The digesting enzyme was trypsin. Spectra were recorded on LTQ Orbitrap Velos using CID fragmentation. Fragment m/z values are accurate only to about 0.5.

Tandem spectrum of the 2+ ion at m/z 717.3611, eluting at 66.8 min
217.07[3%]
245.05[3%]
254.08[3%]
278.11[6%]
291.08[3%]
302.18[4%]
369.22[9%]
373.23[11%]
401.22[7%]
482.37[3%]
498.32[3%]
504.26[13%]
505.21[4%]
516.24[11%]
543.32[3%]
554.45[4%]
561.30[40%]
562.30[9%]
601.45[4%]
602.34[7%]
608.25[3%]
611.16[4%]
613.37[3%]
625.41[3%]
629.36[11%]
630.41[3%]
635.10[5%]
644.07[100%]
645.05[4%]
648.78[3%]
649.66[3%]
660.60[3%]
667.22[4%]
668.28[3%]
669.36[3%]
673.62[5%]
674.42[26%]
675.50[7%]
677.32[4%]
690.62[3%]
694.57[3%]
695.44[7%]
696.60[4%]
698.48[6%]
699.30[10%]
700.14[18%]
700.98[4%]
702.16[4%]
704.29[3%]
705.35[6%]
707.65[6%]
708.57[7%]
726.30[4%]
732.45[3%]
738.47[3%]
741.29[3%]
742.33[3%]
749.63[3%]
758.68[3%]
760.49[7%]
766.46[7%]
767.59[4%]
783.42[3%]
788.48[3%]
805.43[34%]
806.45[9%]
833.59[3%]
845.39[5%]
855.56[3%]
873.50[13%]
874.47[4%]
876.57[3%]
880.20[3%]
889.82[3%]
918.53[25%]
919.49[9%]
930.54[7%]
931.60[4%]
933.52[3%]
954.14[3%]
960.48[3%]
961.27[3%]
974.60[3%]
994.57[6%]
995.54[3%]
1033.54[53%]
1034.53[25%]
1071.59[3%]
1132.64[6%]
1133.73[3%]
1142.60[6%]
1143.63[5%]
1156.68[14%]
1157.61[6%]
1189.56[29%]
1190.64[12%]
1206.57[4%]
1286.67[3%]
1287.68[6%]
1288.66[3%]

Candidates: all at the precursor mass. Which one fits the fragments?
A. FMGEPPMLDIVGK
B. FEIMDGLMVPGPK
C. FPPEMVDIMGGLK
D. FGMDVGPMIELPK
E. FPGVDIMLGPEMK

Result: E, FPGVDIMLGPEMK. The counts of b and y ions that match are 4 for A, 8 for B, 9 for C, 5 for D and 21 for E.

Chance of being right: 99%
Ion assignments: y2 278.11; y4 504.26; y5 561.30; y6 674.42; y7 805.43; y8 918.53; y9 1033.54; y10 1132.64; y11 1189.56; y12 1286.67; y12^2 644.07; b3 302.18; b4 401.22; b5 516.24; b6 629.36; b7 760.49; b8 873.50; b9 930.54; b11 1156.68; b12 1287.68; y5-H2O 543.32; b5-H2O 498.32; b7-H2O 742.33; b8-H2O 855.56; a2 217.07; a4 373.23; a7 732.45; y4 isotope 505.21; y5 isotope 562.30; b6 isotope 630.41; y6 isotope 675.50; y7 isotope 806.45; b8 isotope 874.47; y8 isotope 919.49; b9 isotope 931.60; y9 isotope 1034.53; y10 isotope 1133.73; b11 isotope 1157.61; y11 isotope 1190.64; b12 isotope 1288.66